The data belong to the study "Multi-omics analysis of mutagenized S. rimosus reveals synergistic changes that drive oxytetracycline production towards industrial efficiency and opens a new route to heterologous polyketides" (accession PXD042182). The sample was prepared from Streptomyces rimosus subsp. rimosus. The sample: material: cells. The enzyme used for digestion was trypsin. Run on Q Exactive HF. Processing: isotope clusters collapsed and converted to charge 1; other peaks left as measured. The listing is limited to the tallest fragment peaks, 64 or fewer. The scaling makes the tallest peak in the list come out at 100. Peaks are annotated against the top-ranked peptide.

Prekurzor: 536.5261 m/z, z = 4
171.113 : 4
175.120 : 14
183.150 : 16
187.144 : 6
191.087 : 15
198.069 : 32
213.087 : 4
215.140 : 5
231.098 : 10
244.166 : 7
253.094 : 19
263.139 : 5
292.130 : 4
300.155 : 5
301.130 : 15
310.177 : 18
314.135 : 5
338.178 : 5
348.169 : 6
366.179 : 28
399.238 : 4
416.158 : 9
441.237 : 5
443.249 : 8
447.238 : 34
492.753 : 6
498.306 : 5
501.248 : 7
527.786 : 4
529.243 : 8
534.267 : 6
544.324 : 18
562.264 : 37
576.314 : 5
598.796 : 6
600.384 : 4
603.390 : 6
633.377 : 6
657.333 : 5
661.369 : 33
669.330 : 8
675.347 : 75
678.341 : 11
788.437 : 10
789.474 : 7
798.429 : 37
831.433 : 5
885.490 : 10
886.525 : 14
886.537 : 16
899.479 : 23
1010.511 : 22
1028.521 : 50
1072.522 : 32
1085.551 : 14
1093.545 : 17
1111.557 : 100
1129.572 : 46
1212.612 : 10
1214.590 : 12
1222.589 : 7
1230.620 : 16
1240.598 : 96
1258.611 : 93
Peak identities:
m/z 310.18: y2
m/z 447.24: y3
m/z 562.26: y4
m/z 675.35: y5
m/z 338.18: y5 2+
m/z 788.44: y6
m/z 885.49: y7
m/z 443.25: y7 2+
m/z 399.24: b3
m/z 498.31: b4
m/z 661.37: b5
m/z 798.43: b6
m/z 899.48: b7
m/z 1028.52: b8
m/z 1129.57: b9
m/z 1258.61: b10
m/z 678.34: b11 2+
m/z 657.33: y5-H2O
m/z 441.24: b7-H2O 2+
m/z 1010.51: b8-H2O
m/z 1111.56: b9-H2O
m/z 1240.60: b10-H2O
m/z 669.33: b11-H2O 2+
m/z 633.38: a5
m/z 1230.62: a10
m/z 213.09: internal TE-H2O
m/z 231.10: internal TE
m/z 253.09: internal DH
m/z 263.14: internal VY
m/z 301.13: internal YH
m/z 366.18: internal IDH
m/z 416.16: internal DHY
m/z 501.25: internal VYHT
m/z 529.24: internal EVYH
m/z 576.31: internal PIIDH
What it could be:
  RLEVYHTETEPIIDHYK (0.99)
PTMs: none | Error: +0.3 ppm | Cleavages seen: 13 of 16 | Precursor neutral mass: 2142.075 Da | Order not fixed by the main ion series: R1-E3, Y16-K17